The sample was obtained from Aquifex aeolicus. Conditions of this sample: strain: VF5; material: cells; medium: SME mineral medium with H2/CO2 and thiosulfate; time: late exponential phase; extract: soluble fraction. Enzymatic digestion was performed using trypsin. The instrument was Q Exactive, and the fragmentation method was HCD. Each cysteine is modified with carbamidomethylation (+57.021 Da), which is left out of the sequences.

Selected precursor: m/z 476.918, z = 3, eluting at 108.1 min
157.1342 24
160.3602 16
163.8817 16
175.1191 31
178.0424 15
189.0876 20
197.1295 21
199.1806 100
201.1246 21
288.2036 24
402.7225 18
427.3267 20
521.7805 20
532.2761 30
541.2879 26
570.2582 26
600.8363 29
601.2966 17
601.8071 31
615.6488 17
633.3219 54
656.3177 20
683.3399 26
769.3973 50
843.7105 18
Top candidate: KYYDILTDELR, 0.99
Modified residues: none
Chemical formula: C65H101N15O21
Calculated monoisotopic mass: 1427.7296 Da
Bond coverage: 6 of 10
Measured neutral mass: 1427.732 Da
Residues whose order the peaks leave open: K1-D4, D8-E9
Peak annotations:
157.1342 24 n/a
160.3602 16 n/a
163.8817 16 n/a
175.1191 31 y1
178.0424 15 n/a
189.0876 20 n/a
197.1295 21 n/a
199.1806 100 n/a
201.1246 21 n/a
288.2036 24 y2
402.7225 18 n/a
427.3267 20 n/a
521.7805 20 n/a
532.2761 30 y4
541.2879 26 n/a
570.2582 26 b4
600.8363 29 n/a
601.2966 17 n/a
601.8071 31 n/a
615.6488 17 n/a
633.3219 54 y5
656.3177 20 n/a
683.3399 26 b5
769.3973 50 n/a
843.7105 18 n/a